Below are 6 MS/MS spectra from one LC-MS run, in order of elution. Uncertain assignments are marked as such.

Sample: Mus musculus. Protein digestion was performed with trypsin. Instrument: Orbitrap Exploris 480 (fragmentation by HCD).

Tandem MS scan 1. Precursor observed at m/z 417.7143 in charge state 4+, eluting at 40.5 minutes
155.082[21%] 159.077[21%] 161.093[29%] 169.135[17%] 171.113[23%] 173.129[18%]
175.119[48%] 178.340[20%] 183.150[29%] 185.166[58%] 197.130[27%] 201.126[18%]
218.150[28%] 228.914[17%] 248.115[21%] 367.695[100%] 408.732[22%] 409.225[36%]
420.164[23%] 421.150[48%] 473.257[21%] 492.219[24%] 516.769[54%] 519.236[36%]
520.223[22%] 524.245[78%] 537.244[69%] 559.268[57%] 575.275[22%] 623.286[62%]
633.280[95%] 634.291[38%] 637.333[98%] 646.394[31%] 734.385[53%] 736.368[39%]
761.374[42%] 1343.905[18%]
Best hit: QHGDVVSAIKGGGDEAK, fairly confident, 90%
Mods: none
Chemical formula: C69H114N22O26
Source protein: Na(+)/H(+) exchange regulatory cofactor NHE-RF1 (Nherf1, P70441)
Annotated peaks: y2-NH3 (201.126), y2 (218.150), b2-H2O (248.115), b4-H2O (420.164), b4-NH3 (421.150), y10²⁺ (473.257), y11²⁺ (516.769), y5 (519.236), b5-NH3 (520.223), b5 (537.244), y7 (633.280), y8 (761.374)

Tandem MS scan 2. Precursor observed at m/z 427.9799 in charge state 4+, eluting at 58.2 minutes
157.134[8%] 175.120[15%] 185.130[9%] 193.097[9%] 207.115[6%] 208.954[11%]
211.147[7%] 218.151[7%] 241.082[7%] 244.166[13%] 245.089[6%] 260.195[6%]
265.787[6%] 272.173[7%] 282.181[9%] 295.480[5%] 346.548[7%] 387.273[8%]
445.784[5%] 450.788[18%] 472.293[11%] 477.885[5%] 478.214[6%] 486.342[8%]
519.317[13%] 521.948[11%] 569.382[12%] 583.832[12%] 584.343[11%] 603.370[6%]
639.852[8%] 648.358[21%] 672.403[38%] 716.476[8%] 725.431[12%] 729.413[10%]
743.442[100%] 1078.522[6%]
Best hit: EQGVEEHETLLLRR, fairly confident, 90%
Mods: none
Chemical formula: C72H121N23O25
Source protein: Talin-1 (Tln1, P26039)
Annotated peaks: y1 (175.120), b2-NH3 (241.082), y8³⁺ (346.548), y7²⁺ (450.788), y8²⁺ (519.317), y9²⁺ (583.832), y10-NH3²⁺ (639.852), y10²⁺ (648.358)

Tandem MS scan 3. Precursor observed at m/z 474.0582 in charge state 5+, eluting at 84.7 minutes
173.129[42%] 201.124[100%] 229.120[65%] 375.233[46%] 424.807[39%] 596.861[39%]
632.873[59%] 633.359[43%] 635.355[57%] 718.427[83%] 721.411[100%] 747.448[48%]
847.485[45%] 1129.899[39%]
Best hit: LDGYELPNSLPPHLVPPSHRK, tentative, 60%
Annotated peaks: a2 (201.124), b2 (229.120), y11²⁺ (632.873), y6 (721.411)

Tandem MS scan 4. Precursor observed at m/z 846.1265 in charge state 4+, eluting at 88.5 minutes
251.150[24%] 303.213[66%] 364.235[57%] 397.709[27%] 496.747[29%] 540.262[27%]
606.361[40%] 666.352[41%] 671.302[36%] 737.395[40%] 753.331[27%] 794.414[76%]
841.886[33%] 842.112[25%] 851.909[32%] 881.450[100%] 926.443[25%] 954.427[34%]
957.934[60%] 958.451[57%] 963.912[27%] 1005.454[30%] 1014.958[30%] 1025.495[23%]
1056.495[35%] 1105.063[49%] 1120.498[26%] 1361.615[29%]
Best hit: MTVAHMWFDNQIHEADTTEDQSGATFDKR, fairly confident, 90%
Mods: none
Chemical formula: C144H213N41O50S2
Source protein: Sodium/potassium-transporting ATPase subunit alpha-2 (Atp1a2, Q6PIE5)
Annotated peaks: IH internal (251.150), y2 (303.213), y7²⁺ (397.709), y9-NH3²⁺ (496.747), b5 (540.262), y5 (666.352), b6 (671.302), y6 (737.395), b19³⁺ (753.331), y7 (794.414), p-NH3⁴⁺ (841.886), y8 (881.450), y17²⁺ (954.427), b16²⁺ (963.912), b17-H2O²⁺ (1005.454), b19-H2O²⁺ (1120.498)

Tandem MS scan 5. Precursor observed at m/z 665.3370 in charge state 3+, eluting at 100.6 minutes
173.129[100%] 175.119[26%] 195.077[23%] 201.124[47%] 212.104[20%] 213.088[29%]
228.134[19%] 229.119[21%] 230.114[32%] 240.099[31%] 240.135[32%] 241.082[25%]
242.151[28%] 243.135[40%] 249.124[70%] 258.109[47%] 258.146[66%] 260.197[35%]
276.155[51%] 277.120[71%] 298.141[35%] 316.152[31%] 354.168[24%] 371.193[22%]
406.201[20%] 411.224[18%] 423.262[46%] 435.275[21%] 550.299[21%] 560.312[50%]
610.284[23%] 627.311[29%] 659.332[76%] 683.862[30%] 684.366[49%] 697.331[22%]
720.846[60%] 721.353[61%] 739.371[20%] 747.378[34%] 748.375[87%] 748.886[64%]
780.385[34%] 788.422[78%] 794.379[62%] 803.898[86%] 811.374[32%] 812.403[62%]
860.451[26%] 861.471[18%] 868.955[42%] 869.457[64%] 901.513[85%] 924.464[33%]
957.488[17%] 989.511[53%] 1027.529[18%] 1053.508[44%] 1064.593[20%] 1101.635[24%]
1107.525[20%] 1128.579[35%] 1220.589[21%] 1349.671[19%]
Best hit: QELQELNDRFANFIEK, fairly confident, 90%
Mods: none
Chemical formula: C88H136N24O29
Source protein: Peripherin (Prph, P15331)
Annotated peaks: a2 (230.114), b2-H2O (240.099), b2-NH3 (241.082), b2 (258.109), y2-H2O (258.146), y2 (276.155), b3-NH3 (354.168), b3 (371.193), b5-H2O (610.284), y10²⁺ (627.311), p-H2O³⁺ (659.332), y11²⁺ (683.862), y11²⁺ 13C (684.366), b12-H2O²⁺ (720.846), b12-NH3²⁺ (721.353), y12-H2O²⁺ (739.371), y12²⁺ (748.375), b13-H2O²⁺ (794.379), y13-NH3²⁺ (803.898), y13²⁺ (812.403), y14-NH3²⁺ (860.451), y14²⁺ (868.955), y14²⁺ 13C (869.457), b15²⁺ (924.464), y11-NH3 (1349.671)
Probable co-eluting peptide: FEELNM(+15.99)DLFR, 2+, precursor 665.31. Ions: y1 (175.119), b2 (277.120), y3 (435.275), y4 (550.299), y5 (697.331), y6 (811.374), y8 (1053.508)

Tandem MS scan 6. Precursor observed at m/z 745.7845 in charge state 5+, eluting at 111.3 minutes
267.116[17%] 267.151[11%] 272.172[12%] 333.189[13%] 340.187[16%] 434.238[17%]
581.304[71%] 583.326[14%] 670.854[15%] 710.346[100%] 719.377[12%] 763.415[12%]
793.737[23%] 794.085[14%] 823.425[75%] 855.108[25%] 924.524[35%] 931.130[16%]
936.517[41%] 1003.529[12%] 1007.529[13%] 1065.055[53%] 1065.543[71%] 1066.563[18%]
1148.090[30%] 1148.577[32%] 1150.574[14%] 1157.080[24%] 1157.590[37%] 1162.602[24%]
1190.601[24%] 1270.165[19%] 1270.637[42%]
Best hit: IHPLENGEIHISLINGRPSADDPSPELLEFTSAR, fairly confident, 90%
Mods: none
Chemical formula: C163H258N46O54
Source protein: Laminin subunit alpha-2 (Lama2, Q60675)
Annotated peaks: y3 (333.189), PLE internal (340.187), y4 (434.238), y5 (581.304), b12²⁺ (670.854), y6 (710.346), b22³⁺ (793.737), y7 (823.425), b24³⁺ (855.108), y8 (936.517), b9 (1003.529), y9 (1065.543), b20-NH3²⁺ (1066.563), y10 (1162.602)